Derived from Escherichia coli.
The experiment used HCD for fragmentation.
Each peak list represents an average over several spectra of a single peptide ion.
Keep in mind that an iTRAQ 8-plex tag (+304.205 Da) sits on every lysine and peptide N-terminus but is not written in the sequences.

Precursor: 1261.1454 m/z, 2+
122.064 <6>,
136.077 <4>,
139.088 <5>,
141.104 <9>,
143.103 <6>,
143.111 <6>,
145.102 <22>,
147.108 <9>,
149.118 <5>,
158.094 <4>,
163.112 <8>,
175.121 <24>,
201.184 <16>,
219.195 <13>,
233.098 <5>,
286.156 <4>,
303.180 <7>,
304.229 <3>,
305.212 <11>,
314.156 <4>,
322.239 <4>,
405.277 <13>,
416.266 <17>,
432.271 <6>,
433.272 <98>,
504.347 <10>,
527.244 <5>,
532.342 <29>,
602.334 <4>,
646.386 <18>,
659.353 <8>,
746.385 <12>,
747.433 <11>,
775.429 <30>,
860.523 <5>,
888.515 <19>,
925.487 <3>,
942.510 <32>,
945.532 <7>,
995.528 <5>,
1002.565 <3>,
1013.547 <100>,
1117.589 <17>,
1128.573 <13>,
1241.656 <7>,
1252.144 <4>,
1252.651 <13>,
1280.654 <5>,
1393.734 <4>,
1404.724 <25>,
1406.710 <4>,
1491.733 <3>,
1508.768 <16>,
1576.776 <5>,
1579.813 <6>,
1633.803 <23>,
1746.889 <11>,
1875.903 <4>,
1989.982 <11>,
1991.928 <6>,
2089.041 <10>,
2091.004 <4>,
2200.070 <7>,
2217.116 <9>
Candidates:
1) QVNELGGDYLDAPVSGGEIGAR, 99%
Elemental formula: C101[13C]7H173N30[15N]O38
Explained intensity: 81%
Source protein: 2-hydroxy-3-oxopropionate reductase (glxR, P77161)
Residues: 106-127
Organism: Escherichia coli
Order taken from the database: P13-V14, G17-E18, G20-A21
Ion assignments: 136.08 [imm. Y], 158.09 [y1-NH3], 175.12 [y1], 286.16 [y3-NH3], 303.18 [y3], 305.21 [intact tag], 405.28 [a1], 416.27 [y4], 433.27 [b1], 504.35 [a2], 527.24 [internal PVSGGE], 532.34 [b2], 602.33 [y6], 646.39 [b3], 659.35 [y7], 746.39 [y8], 747.43 [a4], 775.43 [b4], 860.52 [a5], 888.52 [b5], 925.49 [y10-NH3], 942.51 [y10], 945.53 [b6], 995.53 [y11-H2O], 1002.57 [b7], 1013.55 [y11], 1117.59 [b8], 1128.57 [y12], 1241.66 [y13], 1252.14 [precursor-H2O^2], 1252.65 [precursor-NH3^2], 1280.65 [b9], 1393.73 [b10], 1404.72 [y14], 1491.73 [b11-NH3], 1508.77 [b11], 1576.78 [y16], 1579.81 [b12], 1633.80 [y17], 1746.89 [y18], 1875.90 [y19], 1989.98 [y20], 2089.04 [y21]